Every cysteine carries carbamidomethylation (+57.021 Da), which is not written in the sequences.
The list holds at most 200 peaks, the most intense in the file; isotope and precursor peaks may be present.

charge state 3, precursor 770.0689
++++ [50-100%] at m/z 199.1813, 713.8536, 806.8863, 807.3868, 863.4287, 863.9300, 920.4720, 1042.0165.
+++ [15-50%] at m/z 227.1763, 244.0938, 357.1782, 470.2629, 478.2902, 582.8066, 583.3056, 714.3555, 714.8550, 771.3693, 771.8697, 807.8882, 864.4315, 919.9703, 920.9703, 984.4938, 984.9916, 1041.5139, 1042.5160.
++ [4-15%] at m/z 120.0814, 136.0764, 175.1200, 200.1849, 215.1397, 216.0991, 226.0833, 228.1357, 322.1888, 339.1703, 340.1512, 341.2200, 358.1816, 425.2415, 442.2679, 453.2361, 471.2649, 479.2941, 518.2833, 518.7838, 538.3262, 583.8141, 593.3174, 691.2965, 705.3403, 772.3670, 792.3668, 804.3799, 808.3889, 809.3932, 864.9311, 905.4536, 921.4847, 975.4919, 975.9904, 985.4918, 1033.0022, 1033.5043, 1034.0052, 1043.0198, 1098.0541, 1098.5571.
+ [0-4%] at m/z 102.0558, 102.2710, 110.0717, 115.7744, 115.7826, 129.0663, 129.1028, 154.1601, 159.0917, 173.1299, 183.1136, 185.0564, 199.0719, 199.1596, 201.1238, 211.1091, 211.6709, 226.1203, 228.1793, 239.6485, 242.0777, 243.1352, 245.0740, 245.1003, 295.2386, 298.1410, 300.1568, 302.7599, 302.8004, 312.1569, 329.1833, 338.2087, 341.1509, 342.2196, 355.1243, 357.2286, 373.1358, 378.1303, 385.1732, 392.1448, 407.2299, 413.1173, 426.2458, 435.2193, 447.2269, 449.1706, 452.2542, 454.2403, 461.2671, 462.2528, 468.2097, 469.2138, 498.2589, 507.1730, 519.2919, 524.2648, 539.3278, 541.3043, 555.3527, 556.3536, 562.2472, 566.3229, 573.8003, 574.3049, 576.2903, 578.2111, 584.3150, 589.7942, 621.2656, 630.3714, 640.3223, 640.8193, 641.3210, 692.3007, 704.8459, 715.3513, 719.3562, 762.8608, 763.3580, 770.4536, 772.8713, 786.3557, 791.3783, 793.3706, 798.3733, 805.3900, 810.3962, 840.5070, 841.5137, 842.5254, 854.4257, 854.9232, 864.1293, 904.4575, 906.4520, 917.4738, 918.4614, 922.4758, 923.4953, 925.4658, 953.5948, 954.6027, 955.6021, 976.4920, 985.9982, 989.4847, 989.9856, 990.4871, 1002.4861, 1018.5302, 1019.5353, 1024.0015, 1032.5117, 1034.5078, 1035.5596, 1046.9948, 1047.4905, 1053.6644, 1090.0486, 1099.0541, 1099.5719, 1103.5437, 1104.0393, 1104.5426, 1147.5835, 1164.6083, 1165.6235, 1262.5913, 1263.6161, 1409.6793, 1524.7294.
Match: LLNEIIADFDEIISEDRFR
Match probability: 99%
Elemental formula: C103H162N26O34 | Precursor error: +4.4 ppm | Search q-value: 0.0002 | Order not fixed by the main ion series: A7-D8, I13-E15
What each peak is:
102.0558 E immonium
120.0814 F immonium
173.1299 int IS-CO
175.1200 y1
183.1136 int IS-H2O
199.1813 a2
200.1849 a2 M+1
201.1238 int IS
215.1397 int EI-CO
216.0991 int NE-CO
226.0833 int NE-H2O
227.1763 b2
228.1357 int LN
228.1793 b2 M+1
239.6485 y3++
243.1352 int EI
244.0938 int NE
300.1568 int IAD
322.1888 y2
339.1703 int LNE-H2O
341.2200 b3
357.1782 int LNE
358.1816 int LNE M+1
378.1303 int DFD
392.1448 int FDE
442.2679 a4
447.2269 int IADF
449.1706 int ADFD
452.2542 b4-H2O
453.2361 b4-NH3
454.2403 b4-NH3 M+1
461.2671 y3-NH3
470.2629 b4
471.2649 b4 M+1
478.2902 y3
479.2941 y3 M+1
507.1730 int DFDE
518.2833 y8++
518.7838 y8++ M+1
566.3229 b5-NH3
573.8003 y9-H2O++
574.3049 y9-H2O++ M+1
576.2903 y4-NH3
582.8066 y9++
583.3056 y9++ M+1
593.3174 y4
640.3223 y10++
640.8193 y10++ M+1
641.3210 y10++ M+2
704.8459 y11-H2O++
705.3403 y5-NH3
713.8536 y11++
714.3555 y11++ M+1
714.8550 y11++ M+2
715.3513 y11++ M+3
762.8608 y12-NH3++
763.3580 y12-NH3++ M+1
791.3783 y6-H2O
792.3668 y6-NH3
793.3706 y6-NH3 M+1
798.3733 y13-NH3++
806.8863 y13++
807.3868 y13++ M+1
807.8882 y13++ M+2
808.3889 y13++ M+3
854.4257 y14-H2O++
854.9232 y14-NH3++
863.4287 y14++
863.9300 y14++ M+1
864.4315 y14++ M+2
864.9311 y14++ M+3
905.4536 y7-NH3
906.4520 y7-NH3 M+1
919.9703 y15++
920.4720 y15++ M+1
920.9703 y15++ M+2
922.4758 y7
975.4919 y16-H2O++
975.9904 y16-H2O++ M+1
976.4920 y16-H2O++ M+2
984.4938 y16++
984.9916 y16++ M+1
985.4918 y16++ M+2
985.9982 y16++ M+3
1018.5302 y8-NH3
1019.5353 y8-NH3 M+1
1032.5117 y17-H2O++
1033.0022 y17-NH3++
1033.5043 y17-NH3++ M+1
1034.0052 y17-NH3++ M+2
1034.5078 y17-NH3++ M+3
1035.5596 y8
1041.5139 y17++
1042.0165 y17++ M+1
1042.5160 y17++ M+2
1043.0198 y17++ M+3
1098.0541 y18++
1098.5571 y18++ M+1
1099.0541 y18++ M+2
1147.5835 y9-NH3
1164.6083 y9
1409.6793 y11-NH3

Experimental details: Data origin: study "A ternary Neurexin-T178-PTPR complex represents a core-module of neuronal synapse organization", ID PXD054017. Species listed for the study: Mus musculus and Rattus norvegicus. For digestion, trypsin was used. Fragmentation: HCD.